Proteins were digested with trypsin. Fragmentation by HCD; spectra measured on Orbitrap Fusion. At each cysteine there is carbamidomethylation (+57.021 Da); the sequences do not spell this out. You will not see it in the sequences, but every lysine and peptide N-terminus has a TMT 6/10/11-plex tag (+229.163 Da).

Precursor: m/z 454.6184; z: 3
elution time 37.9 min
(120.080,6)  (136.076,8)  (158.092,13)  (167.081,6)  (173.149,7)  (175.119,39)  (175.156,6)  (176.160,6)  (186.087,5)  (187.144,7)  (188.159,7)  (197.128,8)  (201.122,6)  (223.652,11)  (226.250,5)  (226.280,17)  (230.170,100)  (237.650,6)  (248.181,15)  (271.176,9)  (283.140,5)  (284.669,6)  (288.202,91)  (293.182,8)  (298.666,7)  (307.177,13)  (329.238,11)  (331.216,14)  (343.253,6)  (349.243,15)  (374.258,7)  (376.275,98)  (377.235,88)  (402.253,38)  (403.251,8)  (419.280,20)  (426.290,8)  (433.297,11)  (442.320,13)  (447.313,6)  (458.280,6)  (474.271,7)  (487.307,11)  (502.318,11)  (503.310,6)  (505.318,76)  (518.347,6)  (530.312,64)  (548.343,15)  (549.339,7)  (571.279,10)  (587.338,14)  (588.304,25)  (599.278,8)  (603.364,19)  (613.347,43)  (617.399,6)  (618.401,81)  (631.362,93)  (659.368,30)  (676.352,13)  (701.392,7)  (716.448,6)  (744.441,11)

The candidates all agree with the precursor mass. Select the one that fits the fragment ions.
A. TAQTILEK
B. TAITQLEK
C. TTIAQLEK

Choice A, TAQTILEK. b and y ions matched to peaks: 8 for A, 6 for B and 5 for C.

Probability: 99%
Peak labels:
- whole tag, 230.17
- y1, 376.28
- b4, 631.36
- y3, 618.40
- y2, 505.32
- b3, 530.31
- b4-H2O, 613.35
- b2, 402.25
- a4, 603.36
- b1, 331.22
- y2-H2O, 487.31
- a3, 502.32
- b5, 744.44
- a2, 374.26
- a5, 716.45